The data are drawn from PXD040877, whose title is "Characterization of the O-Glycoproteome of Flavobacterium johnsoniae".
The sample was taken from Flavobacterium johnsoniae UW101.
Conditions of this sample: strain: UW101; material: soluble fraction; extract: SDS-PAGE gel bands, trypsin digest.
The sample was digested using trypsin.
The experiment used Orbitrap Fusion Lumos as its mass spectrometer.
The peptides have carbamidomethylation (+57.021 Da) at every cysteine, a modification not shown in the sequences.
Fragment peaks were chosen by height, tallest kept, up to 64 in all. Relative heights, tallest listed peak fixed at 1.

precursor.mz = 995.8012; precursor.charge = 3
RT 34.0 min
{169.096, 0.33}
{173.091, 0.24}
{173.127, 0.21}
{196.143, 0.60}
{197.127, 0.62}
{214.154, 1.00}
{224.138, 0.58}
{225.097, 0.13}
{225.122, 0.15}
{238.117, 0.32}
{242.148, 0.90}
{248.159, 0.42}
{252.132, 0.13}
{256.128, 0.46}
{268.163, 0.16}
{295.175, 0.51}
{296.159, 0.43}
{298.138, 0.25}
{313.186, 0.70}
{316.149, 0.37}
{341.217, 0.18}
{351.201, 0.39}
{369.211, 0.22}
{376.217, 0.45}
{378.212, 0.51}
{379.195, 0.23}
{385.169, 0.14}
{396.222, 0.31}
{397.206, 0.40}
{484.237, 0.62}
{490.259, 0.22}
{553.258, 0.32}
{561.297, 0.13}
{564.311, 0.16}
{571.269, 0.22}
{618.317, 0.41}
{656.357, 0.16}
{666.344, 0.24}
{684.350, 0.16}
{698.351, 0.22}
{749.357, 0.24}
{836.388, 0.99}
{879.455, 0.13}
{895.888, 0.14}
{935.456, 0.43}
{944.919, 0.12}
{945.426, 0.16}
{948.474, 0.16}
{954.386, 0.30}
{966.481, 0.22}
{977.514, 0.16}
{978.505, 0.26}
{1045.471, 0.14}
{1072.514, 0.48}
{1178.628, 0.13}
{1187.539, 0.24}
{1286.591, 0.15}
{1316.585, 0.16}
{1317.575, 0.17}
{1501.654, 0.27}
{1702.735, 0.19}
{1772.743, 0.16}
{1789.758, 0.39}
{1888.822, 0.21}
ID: QLATPASIDSIVSSNGQEDHVSMGANGATK - very high
Mods: none
Chemical formula: C122H201N37O48S
Calculated monoisotopic mass: 2984.4145 Da
Explained intensity: 72%
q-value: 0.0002
Residues the ladder does not order: Q1-L2, P5-I11, S14-N15, G16-Q17, G27-A28, T29-K30
Fragment matches: 214.154: a2, 836.388: y9, 242.148: b2, 313.186: b3, 484.237: internal PASID, 224.138: b2-18, 295.175: b3-18, 1072.514: y11, 256.128: internal PAS, 376.217: y4, 296.159: b3-17, 935.456: y10, 248.159: y2, 618.317: y7, 397.206: b4-17, 1789.758: y18, 316.149: internal SID, 169.096: internal PA, 238.117: internal PAS-18, 396.222: b4-18, 1501.654: y15, 298.138: internal SID-18, 173.091: internal AT, 1187.539: y12, 749.357: y8, 966.481: b10-18, 369.211: internal PASI, 490.259: y5, 571.269: internal PASIDS, 1888.822: y19, 1702.735: y17, 1316.585: y13, 945.426: y19^2+i, 564.311: b6-18, 1772.743: y18-17, 225.122: b2-17, 1286.591: y26^2, 561.297: y6, 1178.628: b12-18, 879.455: b9-18, 944.919: y19^2